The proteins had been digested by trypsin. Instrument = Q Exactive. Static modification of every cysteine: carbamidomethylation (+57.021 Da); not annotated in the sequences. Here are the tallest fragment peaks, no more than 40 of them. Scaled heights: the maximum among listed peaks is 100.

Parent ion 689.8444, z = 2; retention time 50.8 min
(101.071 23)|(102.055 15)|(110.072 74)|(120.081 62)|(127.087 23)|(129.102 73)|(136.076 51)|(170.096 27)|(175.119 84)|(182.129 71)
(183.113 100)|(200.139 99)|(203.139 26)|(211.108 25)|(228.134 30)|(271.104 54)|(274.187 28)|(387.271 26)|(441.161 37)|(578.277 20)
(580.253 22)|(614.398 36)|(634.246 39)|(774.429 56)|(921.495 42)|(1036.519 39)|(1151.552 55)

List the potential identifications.
QVDDFCQVIVR [firm, 99%]

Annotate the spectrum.
* 175.12 = y1
* 274.19 = y2
* 387.27 = y3
* 614.40 = y5
* 774.43 = y6
* 921.50 = y7
* 1036.52 = y8
* 1151.55 = y9
* 228.13 = b2
* 211.11 = b2-17
* 441.16 = b4-17
* 101.07 = a1
* 200.14 = a2
* 120.08 = immonium F

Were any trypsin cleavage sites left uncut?
No, none.

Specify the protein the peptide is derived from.
Probable serine carboxypeptidase CPVL (CPVL, F6R5V4), residues 517 to 527 (shared; other genes: 1).

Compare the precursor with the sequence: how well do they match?
Calculation gives m/z 689.8428, hence an error of +2.3 ppm.

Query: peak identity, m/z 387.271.
Peak m/z 387.271 -> y3: the last 3 residues (IVR), charge 1+.